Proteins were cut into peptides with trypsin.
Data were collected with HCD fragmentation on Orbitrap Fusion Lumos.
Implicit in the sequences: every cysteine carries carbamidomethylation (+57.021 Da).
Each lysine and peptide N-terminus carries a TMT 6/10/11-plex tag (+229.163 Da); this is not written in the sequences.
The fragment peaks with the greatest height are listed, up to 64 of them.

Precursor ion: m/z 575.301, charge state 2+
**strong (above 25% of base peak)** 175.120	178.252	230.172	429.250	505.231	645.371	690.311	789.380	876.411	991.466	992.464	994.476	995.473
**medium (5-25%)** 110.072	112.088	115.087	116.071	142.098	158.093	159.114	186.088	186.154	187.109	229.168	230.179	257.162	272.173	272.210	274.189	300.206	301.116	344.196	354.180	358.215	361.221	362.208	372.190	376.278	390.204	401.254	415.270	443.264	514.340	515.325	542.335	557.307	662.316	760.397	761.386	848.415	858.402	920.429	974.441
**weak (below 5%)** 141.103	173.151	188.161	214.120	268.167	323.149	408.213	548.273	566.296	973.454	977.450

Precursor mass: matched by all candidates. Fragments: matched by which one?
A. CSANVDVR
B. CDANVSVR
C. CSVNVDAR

B = CDANVSVR. b and y ion matches: 8 for A, 10 for B and 3 for C.

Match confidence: 99%
Assignments: 690.311 b4, 175.120 y1, 645.371 y6, 505.231 b2, 230.172 tag ion, 789.380 b5, 876.411 b6, 858.402 b6-H2O, 344.196 y3-NH3, 158.093 y1-NH3, 159.114 internal VS-CO, 761.386 a5, 760.397 y7, 390.204 b1, 362.208 a1, 187.109 internal VS, 443.264 y4-NH3, 257.162 y2-NH3, 662.316 a4, 557.307 y5-NH3, 274.189 y2, 361.221 y3, 301.116 internal DAN, 848.415 a6, 112.088 immonium R-NH3, 372.190 y7-NH3 2+, 186.088 internal AN, 566.296 precursor-H2O 2+, 548.273 a3, 214.120 internal NV